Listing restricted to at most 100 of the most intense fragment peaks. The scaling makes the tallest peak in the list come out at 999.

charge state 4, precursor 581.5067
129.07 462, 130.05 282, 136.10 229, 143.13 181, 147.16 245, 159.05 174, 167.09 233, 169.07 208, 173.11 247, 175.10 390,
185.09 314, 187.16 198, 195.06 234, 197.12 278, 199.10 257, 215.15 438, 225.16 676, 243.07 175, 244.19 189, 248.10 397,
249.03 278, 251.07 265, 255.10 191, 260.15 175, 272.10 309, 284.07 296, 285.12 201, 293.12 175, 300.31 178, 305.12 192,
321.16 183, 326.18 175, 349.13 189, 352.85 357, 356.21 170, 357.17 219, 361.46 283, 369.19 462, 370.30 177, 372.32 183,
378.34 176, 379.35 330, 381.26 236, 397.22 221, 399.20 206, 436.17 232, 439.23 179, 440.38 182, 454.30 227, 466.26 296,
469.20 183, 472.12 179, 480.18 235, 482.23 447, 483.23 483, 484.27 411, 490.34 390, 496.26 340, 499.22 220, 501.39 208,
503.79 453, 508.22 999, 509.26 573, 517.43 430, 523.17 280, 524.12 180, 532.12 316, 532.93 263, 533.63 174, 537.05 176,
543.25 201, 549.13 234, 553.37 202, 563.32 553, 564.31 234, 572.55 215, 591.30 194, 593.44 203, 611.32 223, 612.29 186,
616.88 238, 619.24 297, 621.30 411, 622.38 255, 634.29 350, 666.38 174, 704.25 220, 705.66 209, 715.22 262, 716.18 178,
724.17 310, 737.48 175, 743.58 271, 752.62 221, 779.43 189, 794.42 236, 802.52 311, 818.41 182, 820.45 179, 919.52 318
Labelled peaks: 129.07 y1-H2O | 147.16 y1 | 197.12 a2 | 225.16 b2 | 248.10 y2 | 379.35 b4 | 483.23 y13+++ or y14-H3PO4+++ | 508.22 b5 | 532.12 b16+++ | 621.30 b6 | 724.17 y13++ or y14-H3PO4++ | 779.43 b8 | 820.45 y8-H3PO4
Proposed peptide: HSPGEITGPGGHFMTSDSS(ph)LTK
Assignment confidence: 30%
Other contenders: HSPGEITGPGGHFMT(ph)SDSSLTK 30%; HSPGEITGPGGHFMTSDS(ph)SLTK 25%; HSPGEITGPGGHFMTS(ph)DSSLTK 10%
Localization is not certain.
From protein: Microtubule-associated protein 1A (Map1a, Q9QYR6) | Location: 1288-1309 | Taxon: Mus musculus | Observed mass: 2321.998 Da

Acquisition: Sample: Mus musculus. Data acquired on Orbitrap Fusion Lumos. Expect fragment mass errors of up to 0.5 m/z.